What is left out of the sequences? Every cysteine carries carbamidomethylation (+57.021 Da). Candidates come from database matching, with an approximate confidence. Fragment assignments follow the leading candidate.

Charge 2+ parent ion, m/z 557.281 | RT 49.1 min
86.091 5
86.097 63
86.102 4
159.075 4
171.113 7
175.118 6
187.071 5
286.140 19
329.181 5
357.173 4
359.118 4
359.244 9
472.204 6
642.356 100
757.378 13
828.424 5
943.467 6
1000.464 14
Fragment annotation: 642.356 = y6, 86.097 = imm. L/I, 286.140 = b3, 1000.464 = y10, 757.378 = y7, 359.244 = y3, 171.113 = b2, 472.204 = b5, 175.118 = y1, 943.467 = y9, 329.181 = a4, 828.424 = y8, 187.071 = internal DA, 159.075 = internal DA-CO, 357.173 = b4, 359.118 = internal GDAD
ID: LGDADPADLAR
ID confidence: 99%
Mods: none
Elemental formula: C46H76N14O18
Calculated monoisotopic mass: 1112.5462 Da
Intensity explained: 96%
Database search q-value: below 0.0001
Measured neutral mass: 1112.547 Da

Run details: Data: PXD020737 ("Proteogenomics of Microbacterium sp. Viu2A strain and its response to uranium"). Organism(s): Microbacterium sp. Recorded for this sample: strain: Viu2A. Digest: trypsin. Spectrometer: Q Exactive HF.